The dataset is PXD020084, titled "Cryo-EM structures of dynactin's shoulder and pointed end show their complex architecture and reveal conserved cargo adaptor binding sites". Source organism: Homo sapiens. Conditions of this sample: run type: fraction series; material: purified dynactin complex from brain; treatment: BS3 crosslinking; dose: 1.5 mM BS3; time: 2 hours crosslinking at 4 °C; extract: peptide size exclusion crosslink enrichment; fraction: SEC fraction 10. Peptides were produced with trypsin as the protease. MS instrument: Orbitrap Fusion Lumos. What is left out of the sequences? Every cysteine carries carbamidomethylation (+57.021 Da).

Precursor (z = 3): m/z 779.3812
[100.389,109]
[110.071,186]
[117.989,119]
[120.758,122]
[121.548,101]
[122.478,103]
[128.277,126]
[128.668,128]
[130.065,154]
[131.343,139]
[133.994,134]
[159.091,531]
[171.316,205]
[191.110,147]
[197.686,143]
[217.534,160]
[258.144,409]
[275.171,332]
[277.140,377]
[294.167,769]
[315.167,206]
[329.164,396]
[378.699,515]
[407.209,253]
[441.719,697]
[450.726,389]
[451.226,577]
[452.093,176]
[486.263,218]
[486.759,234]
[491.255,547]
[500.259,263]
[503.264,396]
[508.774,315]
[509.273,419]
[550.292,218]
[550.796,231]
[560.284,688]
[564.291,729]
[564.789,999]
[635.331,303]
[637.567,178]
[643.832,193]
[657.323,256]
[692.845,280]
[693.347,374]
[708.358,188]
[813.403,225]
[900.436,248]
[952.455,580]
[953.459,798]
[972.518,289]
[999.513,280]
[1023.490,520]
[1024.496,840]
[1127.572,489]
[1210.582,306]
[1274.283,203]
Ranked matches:
1) HRPHEVGSVQWAGSTFGPMQK [firm]
Formula: C103H154N32O29S | Theoretical neutral mass: 2335.1280 Da | Cleavages seen: 12 of 20 | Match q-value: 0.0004 | Protein match: Beta-adducin (ADD2, P35612) | Protein positions: 337-357 | Protein's organism: Homo sapiens | Residues whose order the peaks leave open: H1-R2, P3-E5, G13-F16, P18-M19, Q20-K21
Labelled peaks: 564.789: b10^2 13C; 294.167: b2; 564.291: b10^2; 441.719: b8-H2O^2; 560.284: y5; 952.455: y9; 491.255: b9-H2O^2; 159.091: imm W; 1023.490: y10; 378.699: b6^2; 1127.572: b10; 258.144: y2-NH3; 329.164: b5^2; 503.264: y4; 450.726: b8^2; 277.140: b2-NH3; 693.347: b12^2 13C; 275.171: y2; 692.845: b12^2; 999.513: b9; 500.259: b9^2; 657.323: b5; 407.209: b7^2; 900.436: b8; 813.403: b7; 315.167: int(SVQ); 110.071: imm H